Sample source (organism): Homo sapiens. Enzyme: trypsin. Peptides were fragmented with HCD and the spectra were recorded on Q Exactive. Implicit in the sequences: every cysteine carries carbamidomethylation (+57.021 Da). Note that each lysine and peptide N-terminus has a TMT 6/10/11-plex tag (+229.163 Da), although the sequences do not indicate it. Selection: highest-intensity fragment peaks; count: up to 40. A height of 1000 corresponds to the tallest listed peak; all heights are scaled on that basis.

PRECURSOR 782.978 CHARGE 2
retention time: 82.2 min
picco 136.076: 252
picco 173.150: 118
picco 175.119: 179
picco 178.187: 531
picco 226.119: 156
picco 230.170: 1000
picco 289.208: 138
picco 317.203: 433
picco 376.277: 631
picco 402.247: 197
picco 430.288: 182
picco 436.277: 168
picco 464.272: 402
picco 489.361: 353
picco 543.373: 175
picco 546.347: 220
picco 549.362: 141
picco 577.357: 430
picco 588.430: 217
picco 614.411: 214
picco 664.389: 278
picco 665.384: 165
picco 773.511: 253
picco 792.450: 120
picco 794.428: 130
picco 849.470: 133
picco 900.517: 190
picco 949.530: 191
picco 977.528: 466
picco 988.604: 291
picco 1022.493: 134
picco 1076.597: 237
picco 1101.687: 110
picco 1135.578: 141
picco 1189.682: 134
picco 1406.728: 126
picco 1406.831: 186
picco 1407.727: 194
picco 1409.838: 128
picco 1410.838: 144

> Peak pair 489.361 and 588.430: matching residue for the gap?
The observed gap, 99.069, agrees with the residue mass of valine (V), 99.068.

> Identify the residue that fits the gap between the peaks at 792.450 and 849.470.
The gap equals 57.020 and corresponds to glycine (G), which has a residue mass of 57.021.

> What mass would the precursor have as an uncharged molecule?
The value is 1563.941 Da, the product of (m/z − 1.00728) and 2.

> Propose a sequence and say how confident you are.
1. SFLSQGQVLK [high]

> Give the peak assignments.
230.170 -> whole tag, 289.208 -> a1, 317.203 -> b1, 376.277 -> y1, 436.277 -> a2, 464.272 -> b2, 489.361 -> y2, 549.362 -> a3, 577.357 -> b3, 588.430 -> y3, 664.389 -> b4, 773.511 -> y5, 792.450 -> b5, 849.470 -> b6, 949.530 -> a7, 977.528 -> b7, 988.604 -> y7, 1076.597 -> b8, 1101.687 -> y8, 1189.682 -> b9

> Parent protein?
ATP synthase peripheral stalk subunit OSCP, mitochondrial (ATP5PO, P48047), residues 163 to 172.

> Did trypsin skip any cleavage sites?
No, none.

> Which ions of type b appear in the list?
b1, b2, b3, b4, b5, b6, b7, b8 and b9.

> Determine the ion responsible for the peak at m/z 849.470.
Ion: b6. m/z: 849.470. Corresponds to the first 6 residues (SFLSQG), charge 1+.